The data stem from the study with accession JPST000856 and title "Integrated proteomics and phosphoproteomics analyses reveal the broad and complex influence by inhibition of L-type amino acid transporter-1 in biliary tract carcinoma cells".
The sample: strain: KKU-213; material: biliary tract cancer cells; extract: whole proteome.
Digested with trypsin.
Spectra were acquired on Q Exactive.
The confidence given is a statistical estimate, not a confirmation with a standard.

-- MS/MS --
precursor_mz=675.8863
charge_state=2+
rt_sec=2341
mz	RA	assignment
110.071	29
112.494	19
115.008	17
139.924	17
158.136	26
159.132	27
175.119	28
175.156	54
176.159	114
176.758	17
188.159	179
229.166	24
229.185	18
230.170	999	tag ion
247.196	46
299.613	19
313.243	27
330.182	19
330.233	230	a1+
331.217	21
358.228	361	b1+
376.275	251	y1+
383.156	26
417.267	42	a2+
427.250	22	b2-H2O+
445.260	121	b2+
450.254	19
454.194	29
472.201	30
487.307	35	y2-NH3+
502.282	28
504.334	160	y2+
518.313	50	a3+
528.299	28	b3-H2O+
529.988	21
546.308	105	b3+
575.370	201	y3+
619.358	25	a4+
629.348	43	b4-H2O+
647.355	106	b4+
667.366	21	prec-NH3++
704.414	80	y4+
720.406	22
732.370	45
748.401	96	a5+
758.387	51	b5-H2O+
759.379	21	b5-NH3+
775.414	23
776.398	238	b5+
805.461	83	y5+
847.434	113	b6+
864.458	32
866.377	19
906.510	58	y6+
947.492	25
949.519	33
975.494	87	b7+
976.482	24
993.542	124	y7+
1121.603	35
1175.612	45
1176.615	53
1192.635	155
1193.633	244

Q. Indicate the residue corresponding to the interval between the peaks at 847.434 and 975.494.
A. The gap is 128.060, which matches glutamine (Q), residue mass 128.059.

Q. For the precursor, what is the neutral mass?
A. 1349.758 Da, which is the difference m/z − 1.00728 multiplied by 2.

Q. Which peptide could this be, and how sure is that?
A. (+229.16)-QSTTEAQK(+229.16)
Reliability: 0.99